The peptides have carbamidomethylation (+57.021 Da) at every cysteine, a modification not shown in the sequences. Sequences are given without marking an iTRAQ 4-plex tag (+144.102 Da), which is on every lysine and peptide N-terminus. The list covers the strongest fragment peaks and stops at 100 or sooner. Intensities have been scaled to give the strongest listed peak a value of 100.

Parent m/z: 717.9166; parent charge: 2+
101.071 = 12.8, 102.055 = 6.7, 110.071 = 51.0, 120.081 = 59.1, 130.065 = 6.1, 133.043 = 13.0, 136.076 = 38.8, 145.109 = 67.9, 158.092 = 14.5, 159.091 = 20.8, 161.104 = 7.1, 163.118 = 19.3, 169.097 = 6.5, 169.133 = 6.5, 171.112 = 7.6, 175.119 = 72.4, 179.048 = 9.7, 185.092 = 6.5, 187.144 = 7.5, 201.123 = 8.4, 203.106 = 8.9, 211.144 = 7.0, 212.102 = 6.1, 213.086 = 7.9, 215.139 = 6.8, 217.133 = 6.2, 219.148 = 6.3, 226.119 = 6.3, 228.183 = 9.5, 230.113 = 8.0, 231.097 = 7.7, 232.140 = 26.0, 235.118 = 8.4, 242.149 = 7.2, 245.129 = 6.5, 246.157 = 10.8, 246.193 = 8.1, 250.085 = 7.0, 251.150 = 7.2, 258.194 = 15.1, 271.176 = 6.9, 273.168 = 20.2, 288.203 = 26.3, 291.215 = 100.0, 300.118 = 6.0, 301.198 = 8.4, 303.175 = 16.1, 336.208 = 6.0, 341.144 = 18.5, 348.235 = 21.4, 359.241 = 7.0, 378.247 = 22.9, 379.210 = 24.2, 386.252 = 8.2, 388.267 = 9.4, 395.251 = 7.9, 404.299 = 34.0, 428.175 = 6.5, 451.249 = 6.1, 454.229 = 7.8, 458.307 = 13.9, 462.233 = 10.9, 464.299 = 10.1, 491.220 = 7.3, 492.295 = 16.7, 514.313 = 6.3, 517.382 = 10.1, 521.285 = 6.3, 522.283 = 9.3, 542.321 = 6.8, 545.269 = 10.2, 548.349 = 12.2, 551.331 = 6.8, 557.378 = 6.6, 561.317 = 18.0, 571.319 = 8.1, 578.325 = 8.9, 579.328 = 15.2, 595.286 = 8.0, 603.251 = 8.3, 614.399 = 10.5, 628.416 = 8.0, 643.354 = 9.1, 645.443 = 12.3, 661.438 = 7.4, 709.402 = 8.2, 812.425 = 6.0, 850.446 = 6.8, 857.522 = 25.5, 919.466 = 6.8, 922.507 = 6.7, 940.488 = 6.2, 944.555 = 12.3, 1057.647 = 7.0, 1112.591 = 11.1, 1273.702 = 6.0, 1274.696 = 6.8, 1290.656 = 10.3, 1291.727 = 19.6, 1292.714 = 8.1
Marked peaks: Q immonium at 101.07, E immonium at 102.06, intact tag at 145.11, b1 at 273.17, y1 at 291.22, y2 at 378.25, b2 at 386.25, b3 at 514.31, y4 at 548.35, b4 at 643.35, y5 at 661.44, prec-NH3++ at 709.40
Ranking:
  QLQEMLGLSK [90%]
Chemical formula: C57[13C]6H111N15[15N]2O18S
Precursor mass error: +2.1 ppm
Intensity explained: 20%
Bond coverage: 8 of 9
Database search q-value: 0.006
Protein's organism: Mus musculus

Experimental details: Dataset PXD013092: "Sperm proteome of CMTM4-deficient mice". The biological material was derived from Mus musculus. enzyme=trypsin. MS used: Q Exactive.